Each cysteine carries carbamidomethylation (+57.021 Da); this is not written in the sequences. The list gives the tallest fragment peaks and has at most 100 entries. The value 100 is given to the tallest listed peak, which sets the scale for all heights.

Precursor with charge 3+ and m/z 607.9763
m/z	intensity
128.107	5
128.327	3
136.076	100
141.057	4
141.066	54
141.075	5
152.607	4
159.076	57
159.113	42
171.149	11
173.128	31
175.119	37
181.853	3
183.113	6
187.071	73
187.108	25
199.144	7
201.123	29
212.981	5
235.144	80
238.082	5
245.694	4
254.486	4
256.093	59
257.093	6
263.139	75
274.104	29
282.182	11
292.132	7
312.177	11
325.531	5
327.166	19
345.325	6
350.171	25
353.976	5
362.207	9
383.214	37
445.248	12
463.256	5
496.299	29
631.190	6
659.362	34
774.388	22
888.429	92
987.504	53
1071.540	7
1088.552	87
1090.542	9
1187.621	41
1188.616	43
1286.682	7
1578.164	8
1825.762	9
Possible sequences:
1) GESVYVVTVNDYLAHR (firm, 99%)
Chemical formula: C81H124N22O26
Calculated monoisotopic mass: 1820.9057 Da
Precursor error: +0.7 ppm
Share of listed intensity explained: 85%
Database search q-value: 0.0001
From protein: Protein translocase subunit SecA (secA, O25475)
Residues: 129-144
Measured neutral mass: 1820.907 Da
Peak annotations: immonium Y (136.076) | a_2 (159.076) | int(SV-CO) (159.113) | int(VV-CO) (171.149) | int(VT-CO) (173.128) | y_1 (175.119) | int(VT-H2O) (183.113) | b_2 (187.071) | int(SV) (187.108) | int(VV) (199.144) | int(VT) (201.123) | int(VY-CO) (235.144) | b_3-H2O (256.093) | int(VY) (263.139) | b_3 (274.104) | y_2 (312.177) | int(SVY) (350.171) | int(VYV) (362.207) | y_3 (383.214) | int(YVVT) (463.256) | y_4 (496.299) | y_5 (659.362) | y_6 (774.388) | y_7 (888.429) | y_8 (987.504) | y_9 (1088.552) | y_10 (1187.621) | y_10 13C (1188.616) | y_11 (1286.682)

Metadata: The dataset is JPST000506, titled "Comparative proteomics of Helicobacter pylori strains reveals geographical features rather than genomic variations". Conditions of this sample: organism: Helicobacter pylori. Peptides were generated by digestion with trypsin.